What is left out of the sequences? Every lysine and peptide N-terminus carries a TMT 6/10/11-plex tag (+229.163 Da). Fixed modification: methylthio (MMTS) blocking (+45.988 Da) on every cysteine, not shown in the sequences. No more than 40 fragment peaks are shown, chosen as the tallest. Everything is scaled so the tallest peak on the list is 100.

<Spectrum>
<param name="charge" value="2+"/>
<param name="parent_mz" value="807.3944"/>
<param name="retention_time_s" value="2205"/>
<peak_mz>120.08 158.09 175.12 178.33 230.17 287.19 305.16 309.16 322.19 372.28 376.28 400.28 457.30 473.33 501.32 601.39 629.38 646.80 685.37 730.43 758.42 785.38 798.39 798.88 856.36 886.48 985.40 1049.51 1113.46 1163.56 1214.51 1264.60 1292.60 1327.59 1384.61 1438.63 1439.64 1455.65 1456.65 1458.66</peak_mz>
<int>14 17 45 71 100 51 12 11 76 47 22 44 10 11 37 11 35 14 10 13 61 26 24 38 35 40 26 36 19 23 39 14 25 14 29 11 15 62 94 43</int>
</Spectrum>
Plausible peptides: {"GITQEQM[Dioxidation]NEFR": "85%"}
Mods: dioxidation on M7
Chemical formula: C64[13C]4H109N18[15N]O24S
Matched intensity: 68%
Bonds covered: 10 of 10
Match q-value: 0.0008
Source protein: Alpha-actinin-2 (Actn2, Q9JI91)
Residues: 749-759
Neutral mass: 1612.774 Da
Annotation:
imm. F 120.08
y_1-NH3 158.09
y_1 175.12
whole tag 230.17
b_1 287.19
y_2-NH3 305.16
y_2 322.19
a_2 372.28
b_2 400.28
a_3 473.33
b_3 501.32
a_4 601.39
b_4 629.38
a_5 730.43
b_5 758.42
prec-H2O^2 798.39
prec-NH3^2 798.88
y_6 856.36
b_6 886.48
y_7 985.40
b_7 1049.51
y_8 1113.46
b_8 1163.56
y_9 1214.51
a_9 1264.60
b_9 1292.60
y_10 1327.59

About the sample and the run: Sample species: Mus musculus. Recorded for this sample: strain: C57BL/6J; material: quadriceps muscle; extract: TiO2 phosphopeptide enrichment (acetyl-lysine flow-through); sex: male; mixed groups: young, aged, aged + Corylin, pooled reference. The proteins had been digested by trypsin. Instrument of acquisition: Orbitrap Fusion Lumos.